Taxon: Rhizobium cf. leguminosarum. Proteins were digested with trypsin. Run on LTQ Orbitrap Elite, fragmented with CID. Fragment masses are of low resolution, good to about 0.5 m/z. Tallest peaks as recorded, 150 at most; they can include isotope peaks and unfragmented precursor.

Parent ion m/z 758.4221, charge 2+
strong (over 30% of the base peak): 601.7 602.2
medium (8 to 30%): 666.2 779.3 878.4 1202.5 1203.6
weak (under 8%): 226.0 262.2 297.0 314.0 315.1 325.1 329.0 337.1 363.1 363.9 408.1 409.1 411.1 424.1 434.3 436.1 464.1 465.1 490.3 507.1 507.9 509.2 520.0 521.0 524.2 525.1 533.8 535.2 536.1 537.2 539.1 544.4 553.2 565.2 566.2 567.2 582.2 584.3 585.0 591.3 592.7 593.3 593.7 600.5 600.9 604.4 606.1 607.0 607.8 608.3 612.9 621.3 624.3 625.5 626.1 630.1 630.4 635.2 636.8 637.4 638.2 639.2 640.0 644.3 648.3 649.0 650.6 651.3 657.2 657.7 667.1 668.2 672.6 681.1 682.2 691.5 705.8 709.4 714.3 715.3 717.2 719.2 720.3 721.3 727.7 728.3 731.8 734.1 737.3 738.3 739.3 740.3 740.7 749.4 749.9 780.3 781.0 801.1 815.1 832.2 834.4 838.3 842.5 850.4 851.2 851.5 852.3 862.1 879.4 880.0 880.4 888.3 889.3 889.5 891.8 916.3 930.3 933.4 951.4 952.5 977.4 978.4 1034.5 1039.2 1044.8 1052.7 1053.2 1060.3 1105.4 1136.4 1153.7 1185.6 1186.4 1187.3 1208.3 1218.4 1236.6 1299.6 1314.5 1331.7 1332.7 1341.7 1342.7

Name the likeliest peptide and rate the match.
1. AIEPQVVITTTTSR (prob. 99%)

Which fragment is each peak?
314.0  b3
363.1  y3
363.9  y3 M+1
464.1  y4
465.1  y4 M+1
565.2  y5
566.2  y5 M+1
601.7  y11++
638.2  b6
639.2  b6 M+1
648.3  y6-H2O
666.2  y6
667.1  y6 M+1
737.3  b7
738.3  b7 M+1
779.3  y7
780.3  y7 M+1
850.4  b8
851.2  b8 M+1
878.4  y8
879.4  y8 M+1
951.4  b9
952.5  b9 M+1
977.4  y9
978.4  y9 M+1
1202.5  y11
1203.6  y11 M+1
1331.7  y12
1332.7  y12 M+1

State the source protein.
Sugar ABC transporter substrate-binding protein (A4A59_25980, A0A154IDS2, Rhizobium leguminosarum), residues 167 to 180; number of other genes with the same peptide: 16.

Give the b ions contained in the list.
b3, b6, b7, b8 and b9.

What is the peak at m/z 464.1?
The signal at m/z 464.1 corresponds to y4, namely the last 4 residues (TTSR), charge 1+.

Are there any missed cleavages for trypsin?
Missed cleavages: none.